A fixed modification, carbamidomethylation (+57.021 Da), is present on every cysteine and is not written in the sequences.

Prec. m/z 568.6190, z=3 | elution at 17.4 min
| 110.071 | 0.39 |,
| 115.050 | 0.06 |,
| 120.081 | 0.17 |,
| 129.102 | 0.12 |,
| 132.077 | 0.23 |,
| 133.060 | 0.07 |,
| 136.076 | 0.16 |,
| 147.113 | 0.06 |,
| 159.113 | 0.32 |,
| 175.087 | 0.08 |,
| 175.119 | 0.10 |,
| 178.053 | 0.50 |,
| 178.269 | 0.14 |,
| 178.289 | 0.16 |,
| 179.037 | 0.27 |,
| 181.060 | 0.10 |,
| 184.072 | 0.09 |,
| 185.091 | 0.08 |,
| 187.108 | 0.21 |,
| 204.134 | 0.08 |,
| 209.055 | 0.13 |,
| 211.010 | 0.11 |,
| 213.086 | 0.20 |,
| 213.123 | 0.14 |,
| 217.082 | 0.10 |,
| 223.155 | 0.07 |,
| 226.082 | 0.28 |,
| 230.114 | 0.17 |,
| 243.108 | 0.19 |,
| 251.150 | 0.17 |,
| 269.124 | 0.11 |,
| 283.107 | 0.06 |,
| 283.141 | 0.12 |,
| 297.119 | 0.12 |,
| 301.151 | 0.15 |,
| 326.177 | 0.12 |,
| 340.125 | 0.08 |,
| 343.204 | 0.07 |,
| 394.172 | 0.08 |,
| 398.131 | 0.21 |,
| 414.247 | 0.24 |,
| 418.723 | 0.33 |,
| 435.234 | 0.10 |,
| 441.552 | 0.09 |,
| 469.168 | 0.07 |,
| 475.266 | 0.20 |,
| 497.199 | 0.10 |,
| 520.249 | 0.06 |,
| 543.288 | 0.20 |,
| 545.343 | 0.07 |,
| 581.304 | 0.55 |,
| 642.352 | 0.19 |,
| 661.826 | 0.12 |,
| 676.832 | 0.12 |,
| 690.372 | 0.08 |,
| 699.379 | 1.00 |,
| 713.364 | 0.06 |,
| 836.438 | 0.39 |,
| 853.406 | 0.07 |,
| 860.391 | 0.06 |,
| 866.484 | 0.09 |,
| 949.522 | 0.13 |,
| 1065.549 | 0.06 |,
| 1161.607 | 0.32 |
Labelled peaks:
- 110.071: Imm-H
- 159.113: internal SV-CO
- 175.119: y1
- 185.091: internal PD-CO
- 187.108: internal SV
- 213.086: internal PD
- 223.155: internal IH-CO
- 226.082: b2-NH3
- 243.108: b2
- 251.150: internal IH
- 283.141: internal NSV-H2O
- 301.151: internal NSV
- 340.125: b3-NH3
- 414.247: y4
- 418.723: y8++
- 475.266: y9++
- 520.249: internal PDIHG
- 543.288: y5
- 581.304: y11++
- 642.352: y6
- 699.379: y7
- 836.438: y8
- 949.522: y9
- 1161.607: y11
Ranking:
  NQNSVPDIHGVEAPAR: 0.99
Modified residues: none
Molecular formula: C71H114N24O25
Monoisotopic mass: 1702.8387 Da
Explained intensity: 55%
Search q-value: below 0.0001
Organism: Homo sapiens
Precursor neutral mass: 1702.835 Da
Cleavage: one end was not made by the enzyme
Order not shown by the fragments: N1-Q2, N3-V5, P6-D7, A13-A15

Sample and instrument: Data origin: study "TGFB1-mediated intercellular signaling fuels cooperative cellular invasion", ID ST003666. The origin of the sample is Homo sapiens. The study asks how leader and follower cell subpopulations, isolated from a collectively invading cancer cell population by image-guided selection (SaGA), communicate during cooperative invasion. Conditioned media from the two subpopulations were compared by label-free proteomics to define differences in their secreted proteins. Recorded for this sample: material: conditioned medium; strain: leader subpopulation. Protease used: trypsin. Setup: Thermo Orbitrap Fusion Lumos Tribrid, HCD.